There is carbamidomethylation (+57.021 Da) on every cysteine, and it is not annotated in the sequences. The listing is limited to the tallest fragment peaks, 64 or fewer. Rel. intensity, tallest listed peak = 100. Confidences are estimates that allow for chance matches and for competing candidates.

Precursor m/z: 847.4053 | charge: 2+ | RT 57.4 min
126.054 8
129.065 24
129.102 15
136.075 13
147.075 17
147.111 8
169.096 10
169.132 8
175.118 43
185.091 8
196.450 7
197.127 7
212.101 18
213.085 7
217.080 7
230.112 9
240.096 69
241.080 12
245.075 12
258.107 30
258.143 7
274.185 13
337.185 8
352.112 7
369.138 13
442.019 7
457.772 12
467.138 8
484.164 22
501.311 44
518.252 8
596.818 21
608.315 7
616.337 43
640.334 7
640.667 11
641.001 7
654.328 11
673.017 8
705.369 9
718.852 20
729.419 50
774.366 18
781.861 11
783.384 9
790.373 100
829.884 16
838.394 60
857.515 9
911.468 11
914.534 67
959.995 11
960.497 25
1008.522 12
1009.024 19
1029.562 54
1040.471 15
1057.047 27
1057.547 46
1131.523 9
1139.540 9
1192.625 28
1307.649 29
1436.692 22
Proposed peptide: EQEDYDGKIDNIVR, probability 0.99
Chemical formula: C71H112N20O28; Calculated monoisotopic mass: 1692.7955 Da; Error: +0.3 ppm; Bond coverage: 11 of 13; Source protein: Keratin, type II cytoskeletal 8 (LOC115577207, A0A671WU88); Species: Sparus aurata; Neutral mass: 1692.796 Da; Residues the ladder does not order: E1-Q2, N11-I12
Annotated peaks:
126.054 8 unknown
129.065 24 unknown
129.102 15 unknown
136.075 13 immonium Y
147.075 17 unknown
147.111 8 unknown
169.096 10 unknown
169.132 8 unknown
175.118 43 y(1)
185.091 8 unknown
196.450 7 unknown
197.127 7 unknown
212.101 18 unknown
213.085 7 unknown
217.080 7 internal-ED-CO
230.112 9 a(2)
240.096 69 b(2)-H2O
241.080 12 b(2)-NH3
245.075 12 internal-ED
258.107 30 b(2)
258.143 7 unknown
274.185 13 y(2)
337.185 8 unknown
352.112 7 unknown
369.138 13 b(3)-H2O
442.019 7 unknown
457.772 12 y(8)++
467.138 8 unknown
484.164 22 b(4)-H2O
501.311 44 y(4)
518.252 8 unknown
596.818 21 y(10)++
608.315 7 unknown
616.337 43 y(5)
640.334 7 unknown
640.667 11 unknown
641.001 7 unknown
654.328 11 y(11)++
673.017 8 unknown
705.369 9 unknown
718.852 20 y(12)++
729.419 50 y(6)
774.366 18 y(13)-NH3++
781.861 11 unknown
783.384 9 unknown
790.373 100 unknown
829.884 16 unknown
838.394 60 precursor-H2O++
857.515 9 y(7)
911.468 11 unknown
914.534 67 y(8)
959.995 11 unknown
960.497 25 unknown
1008.522 12 unknown
1009.024 19 unknown
1029.562 54 y(9)
1040.471 15 unknown
1057.047 27 unknown
1057.547 46 unknown
1131.523 9 unknown
1139.540 9 unknown
1192.625 28 y(10)
1307.649 29 y(11)
1436.692 22 y(12)

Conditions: The sample originates from Sparus aurata. Recorded for this sample: material: skin mucus; treatment: repeated net-handling. Digestion: trypsin. Mass spectrometer: Q Exactive.